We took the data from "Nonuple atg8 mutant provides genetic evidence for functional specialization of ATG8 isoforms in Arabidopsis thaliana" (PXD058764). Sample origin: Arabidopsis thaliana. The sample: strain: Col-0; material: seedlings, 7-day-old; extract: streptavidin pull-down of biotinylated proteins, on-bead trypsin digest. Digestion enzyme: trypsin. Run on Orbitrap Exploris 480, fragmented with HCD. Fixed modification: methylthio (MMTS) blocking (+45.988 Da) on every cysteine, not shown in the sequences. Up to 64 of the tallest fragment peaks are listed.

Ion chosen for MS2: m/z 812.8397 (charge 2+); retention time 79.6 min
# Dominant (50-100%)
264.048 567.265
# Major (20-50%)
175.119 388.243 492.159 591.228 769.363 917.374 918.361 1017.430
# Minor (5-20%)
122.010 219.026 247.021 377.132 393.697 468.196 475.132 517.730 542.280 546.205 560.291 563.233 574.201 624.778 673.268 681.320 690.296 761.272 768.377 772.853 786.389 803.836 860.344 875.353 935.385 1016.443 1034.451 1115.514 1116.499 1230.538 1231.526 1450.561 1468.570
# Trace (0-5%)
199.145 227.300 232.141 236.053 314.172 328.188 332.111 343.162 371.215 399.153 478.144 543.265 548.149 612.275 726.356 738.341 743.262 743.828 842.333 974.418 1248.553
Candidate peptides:
  CNIDVVCPEGDGRR, confident, 99%
Modified residues: only the fixed ones
Elemental formula: C62H105N21O22S4
Calculated mass: 1623.6626 Da
Backbone bonds with an ion: 10 of 13
From protein: Protease 1 (P15636)
Protein positions: 211-224
Taxon: Achromobacter lyticus
Neutral mass: 1623.665 Da
Peptide ends: one end was not made by the enzyme
Stretches of unproven order: P8-E9, G10-D11, G12-R13
Fragment assignments: a1 at 122.010, y1 at 175.119, int. VV at 199.145, a2 at 236.053, b2-NH3 at 247.021, b2 at 264.048, int. DVV at 314.172, int. IDV at 328.188, int. NID at 343.162, y3-NH3 at 371.215, b3 at 377.132, y3 at 388.243, y7^2 at 393.697, int. PEGD at 399.153, y8^2 at 468.196, b4-NH3 at 475.132, b4 at 492.159, y9^2 at 517.730, y5-H2O at 542.280, y5-NH3 at 543.265, y5 at 560.291, a5 at 563.233, y10^2 at 567.265, b5-NH3 at 574.201, b5 at 591.228, int. PEGDGR at 612.275, y11^2 at 624.778, b6-NH3 at 673.268, y12^2 at 681.320, b6 at 690.296, y13^2 at 738.341, y7-H2O at 768.377, y7-NH3 at 769.363, y7 at 786.389, prec-H2O^2 at 803.836, y8-H2O at 917.374, y8-NH3 at 918.361, y8 at 935.385, y9-H2O at 1016.443, y9-NH3 at 1017.430, y9 at 1034.451, y10-H2O at 1115.514, y10-NH3 at 1116.499, y11-H2O at 1230.538, y11-NH3 at 1231.526, y11 at 1248.553, b13 at 1450.561